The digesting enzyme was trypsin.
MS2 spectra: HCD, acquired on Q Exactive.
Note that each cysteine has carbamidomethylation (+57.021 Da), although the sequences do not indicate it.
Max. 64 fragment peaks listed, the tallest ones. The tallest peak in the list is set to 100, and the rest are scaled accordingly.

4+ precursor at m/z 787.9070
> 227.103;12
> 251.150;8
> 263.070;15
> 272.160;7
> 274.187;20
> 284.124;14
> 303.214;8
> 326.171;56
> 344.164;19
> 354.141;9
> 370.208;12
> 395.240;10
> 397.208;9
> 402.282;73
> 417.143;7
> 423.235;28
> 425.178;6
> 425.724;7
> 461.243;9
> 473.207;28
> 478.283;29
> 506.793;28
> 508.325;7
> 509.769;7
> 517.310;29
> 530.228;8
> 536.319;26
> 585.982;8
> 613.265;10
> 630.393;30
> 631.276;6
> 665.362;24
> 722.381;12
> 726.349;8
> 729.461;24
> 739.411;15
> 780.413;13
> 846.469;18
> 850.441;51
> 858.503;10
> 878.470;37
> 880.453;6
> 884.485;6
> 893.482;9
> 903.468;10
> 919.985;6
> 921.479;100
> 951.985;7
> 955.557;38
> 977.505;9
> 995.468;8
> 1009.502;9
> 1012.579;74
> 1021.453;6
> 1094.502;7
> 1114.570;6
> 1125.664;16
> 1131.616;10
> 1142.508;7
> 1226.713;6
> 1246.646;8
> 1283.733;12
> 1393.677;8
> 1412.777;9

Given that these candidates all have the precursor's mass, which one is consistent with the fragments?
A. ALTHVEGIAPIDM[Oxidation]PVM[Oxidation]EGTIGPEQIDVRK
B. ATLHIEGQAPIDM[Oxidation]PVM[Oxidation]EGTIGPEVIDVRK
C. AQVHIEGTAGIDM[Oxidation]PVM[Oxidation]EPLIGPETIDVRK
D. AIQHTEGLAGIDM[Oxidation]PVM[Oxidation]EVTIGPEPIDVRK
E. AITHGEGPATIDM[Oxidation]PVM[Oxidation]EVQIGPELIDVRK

Candidate B. The b and y ion matches total 6 for A, 32 for B, 4 for C, 9 for D and 5 for E.

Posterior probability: 99%
Fragment matches: 303.214: y2 +RK | 402.282: y3 +V | 517.310: y4 +D | 630.393: y5 +I | 729.461: y6 +V | 858.503: y7 +E | 955.557: y8 +P | 478.283: y8²⁺ | 1012.579: y9 +G | 506.793: y9²⁺ | 1125.664: y10 +I | 1226.713: y11 +T | 1283.733: y12 +G | 1412.777: y13 +E | 780.413: y14²⁺ +M[Oxidation] | 878.470: y16²⁺ +PV | 585.982: y16³⁺ | 951.985: y17²⁺ +M[Oxidation] | 1009.502: y18²⁺ +D | 1114.570: y20²⁺ +PI | 423.235: b4 | 536.319: b5 +I | 665.362: b6 +E | 722.381: b7 +G | 850.441: b8 +Q | 425.724: b8²⁺ | 921.479: b9 +A | 461.243: b9²⁺ | 509.769: b10²⁺ +P | 1131.616: b11 +I | 1246.646: b12 +D | 1393.677: b13 +M[Oxidation] | 846.469: y16-CH4SO²⁺ | 919.985: y17-CH4SO²⁺ | 977.505: y18-CH4SO²⁺ | 903.468: b9-H2O | 395.240: a4 | 508.325: a5 | 893.482: a9 | 227.103: internal-PE | 251.150: internal-LH | 263.070: internal-DM[Oxidation] | 272.160: internal-GTI | 284.124: internal-GPE | 326.171: internal-PID | 344.164: internal-M[Oxidation]PV | 397.208: internal-APID | 473.207: internal-PIDM[Oxidation] | 530.228: internal-PVM[Oxidation]EG | 631.276: internal-PVM[Oxidation]EGT